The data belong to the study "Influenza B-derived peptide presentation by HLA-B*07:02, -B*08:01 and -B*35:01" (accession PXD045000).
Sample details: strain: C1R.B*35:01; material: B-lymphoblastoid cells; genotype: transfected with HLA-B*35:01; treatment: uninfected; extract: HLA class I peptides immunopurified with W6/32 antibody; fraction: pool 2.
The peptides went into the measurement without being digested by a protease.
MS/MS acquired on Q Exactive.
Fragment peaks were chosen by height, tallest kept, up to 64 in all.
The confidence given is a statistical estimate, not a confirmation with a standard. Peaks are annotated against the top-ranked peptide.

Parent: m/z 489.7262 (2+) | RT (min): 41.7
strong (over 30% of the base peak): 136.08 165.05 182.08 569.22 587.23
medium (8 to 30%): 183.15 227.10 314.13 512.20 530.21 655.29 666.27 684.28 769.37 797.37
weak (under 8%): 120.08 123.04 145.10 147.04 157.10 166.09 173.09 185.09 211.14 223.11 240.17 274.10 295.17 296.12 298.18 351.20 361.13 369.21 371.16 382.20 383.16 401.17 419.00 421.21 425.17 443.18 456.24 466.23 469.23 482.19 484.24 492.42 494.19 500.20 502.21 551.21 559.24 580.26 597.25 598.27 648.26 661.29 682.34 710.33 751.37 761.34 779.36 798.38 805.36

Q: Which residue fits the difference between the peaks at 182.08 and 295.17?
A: The gap amounts to 113.09; the matching residue is leucine or isoleucine (L/I) at residue mass 113.08.

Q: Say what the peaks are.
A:
y_1 182.08
y_2 295.17
b_2 185.09
b_3 314.13
b_4 401.17
b_5 530.21
b_6 587.23
b_7 684.28
b_8 797.37
b_3-H2O 296.12
b_4-H2O 383.16
b_5-H2O 512.20
b_6-H2O 569.22
b_7-H2O 666.27
b_8-H2O 779.36
a_2 157.10
a_5 502.21
a_6 559.24
a_8 769.37
internal-PI-CO 183.15
internal-PI 211.14
internal-PE 227.10
internal-SEG 274.10
internal-SEGP 371.16
internal-PESE 443.18
internal-PESEG 500.20
internal-PESEGP 597.25
Y immonium 136.08

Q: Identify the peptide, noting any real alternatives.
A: SPESEGPIY
Estimated probability: 98%

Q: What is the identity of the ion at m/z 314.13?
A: You are looking at b_3 at m/z 314.13, which corresponds to the first 3 residues (SPE), charge 1+.